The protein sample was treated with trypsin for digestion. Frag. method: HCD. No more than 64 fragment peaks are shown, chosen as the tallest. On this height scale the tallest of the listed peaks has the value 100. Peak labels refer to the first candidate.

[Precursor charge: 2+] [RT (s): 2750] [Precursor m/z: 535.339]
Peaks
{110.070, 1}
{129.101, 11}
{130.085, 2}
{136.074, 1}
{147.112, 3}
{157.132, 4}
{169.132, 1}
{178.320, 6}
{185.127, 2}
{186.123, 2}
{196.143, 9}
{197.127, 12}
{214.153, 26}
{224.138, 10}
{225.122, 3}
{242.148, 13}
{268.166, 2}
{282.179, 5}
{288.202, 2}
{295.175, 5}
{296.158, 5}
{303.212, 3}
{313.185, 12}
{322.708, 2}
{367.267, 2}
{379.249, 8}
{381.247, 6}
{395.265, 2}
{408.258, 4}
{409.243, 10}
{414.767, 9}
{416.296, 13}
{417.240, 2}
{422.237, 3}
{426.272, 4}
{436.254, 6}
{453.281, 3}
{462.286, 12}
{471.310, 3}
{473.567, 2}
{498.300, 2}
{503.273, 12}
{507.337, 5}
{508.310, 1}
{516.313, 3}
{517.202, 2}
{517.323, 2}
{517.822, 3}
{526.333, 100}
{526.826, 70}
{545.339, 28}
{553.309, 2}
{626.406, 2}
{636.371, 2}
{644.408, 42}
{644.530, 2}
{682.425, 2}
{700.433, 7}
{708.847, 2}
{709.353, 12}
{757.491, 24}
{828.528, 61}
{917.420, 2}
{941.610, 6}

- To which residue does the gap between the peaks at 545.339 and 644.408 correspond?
  Between the peaks lies a gap of 99.069, matching valine (V), for which the residue mass is 99.068.

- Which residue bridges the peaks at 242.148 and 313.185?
  The gap amounts to 71.037; the matching residue is alanine (A) at residue mass 71.037.

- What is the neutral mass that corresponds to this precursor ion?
  1068.663 Da, calculated as (m/z − 1.00728) × 2.

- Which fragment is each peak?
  {"y1-H2O": 129.101, "y1-NH3": 130.085, "y1": 147.112, "LA-CO internal": 157.132, "LA internal": 185.127, "a2": 214.153, "b2-H2O": 224.138, "b2-NH3": 225.122, "b2": 242.148, "b3-H2O": 295.175, "b3-NH3": 296.158, "y2": 303.212, "b3": 313.185, "y5++": 322.708, "y6++": 379.249, "b4-H2O": 408.258, "b4-NH3": 409.243, "y7++": 414.767, "y3": 416.296, "b4": 426.272, "b8-H2O++": 453.281, "b8++": 462.286, "y8++": 471.310, "VELR internal": 498.300, "b5-NH3": 508.310, "precursor-H2O++": 526.333, "precursor-NH3++": 526.826, "y4": 545.339, "b6-H2O": 636.371, "y5": 644.408, "y6": 757.491, "y7": 828.528, "y8": 941.610}

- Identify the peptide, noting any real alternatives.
  QLALVELRK (secure)